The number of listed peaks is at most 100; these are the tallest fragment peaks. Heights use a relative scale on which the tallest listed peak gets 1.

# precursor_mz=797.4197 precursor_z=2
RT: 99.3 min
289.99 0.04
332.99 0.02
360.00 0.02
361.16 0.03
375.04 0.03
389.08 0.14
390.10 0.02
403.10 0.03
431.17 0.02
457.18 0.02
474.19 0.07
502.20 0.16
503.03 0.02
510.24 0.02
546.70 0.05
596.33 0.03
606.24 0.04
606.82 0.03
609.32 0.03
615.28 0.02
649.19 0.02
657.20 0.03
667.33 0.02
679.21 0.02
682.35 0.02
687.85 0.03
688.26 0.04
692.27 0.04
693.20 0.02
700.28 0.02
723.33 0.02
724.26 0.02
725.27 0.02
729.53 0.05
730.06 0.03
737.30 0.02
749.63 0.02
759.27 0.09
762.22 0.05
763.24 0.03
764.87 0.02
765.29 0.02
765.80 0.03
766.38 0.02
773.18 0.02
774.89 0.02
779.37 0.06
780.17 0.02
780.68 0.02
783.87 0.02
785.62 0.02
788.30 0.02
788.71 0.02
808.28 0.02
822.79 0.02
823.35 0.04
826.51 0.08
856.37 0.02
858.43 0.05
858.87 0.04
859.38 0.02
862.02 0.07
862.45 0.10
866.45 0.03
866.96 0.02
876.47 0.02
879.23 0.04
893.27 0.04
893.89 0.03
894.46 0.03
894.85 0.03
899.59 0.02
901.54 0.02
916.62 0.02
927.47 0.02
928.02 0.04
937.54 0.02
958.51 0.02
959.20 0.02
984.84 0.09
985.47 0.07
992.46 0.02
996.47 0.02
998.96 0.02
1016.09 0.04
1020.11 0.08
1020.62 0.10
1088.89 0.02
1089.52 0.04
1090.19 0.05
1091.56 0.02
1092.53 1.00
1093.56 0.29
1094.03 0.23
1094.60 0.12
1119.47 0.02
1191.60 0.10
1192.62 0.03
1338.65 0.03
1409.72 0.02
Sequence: IAAFVPTVADFEWK
Assignment confidence: 0.99
PTMs: none
Molecular formula: C78H112N16O20
Monoisotopic mass: 1592.8239 Da
Precursor error: +0.6 ppm
Matched intensity: 37%
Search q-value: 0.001
Precursor neutral mass: 1592.825 Da
Stretches of unproven order: I1-A2, P6-A9, F11-K14
Peak assignments:
403.10  b4
474.19  a5
502.20  b5
503.03  b5 13C
609.32  y4
682.35  b7-H2O
724.26  y5
985.47  b10
1092.53  y9
1093.56  y9 13C
1191.60  y10
1192.62  y10 13C
1338.65  y11
1409.72  y12

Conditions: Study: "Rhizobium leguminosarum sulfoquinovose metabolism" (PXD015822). Sampled organism(s): Rhizobium cf. leguminosarum. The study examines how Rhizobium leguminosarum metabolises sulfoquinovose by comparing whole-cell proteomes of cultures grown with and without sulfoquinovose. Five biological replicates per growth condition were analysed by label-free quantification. Experimental condition: material: whole cell lysate; treatment: sulfoquinovose. Protease: trypsin. The mass spectrometer used was LTQ Orbitrap Elite, with CID as the fragmentation method. Fragment m/z values are accurate only to about 0.5.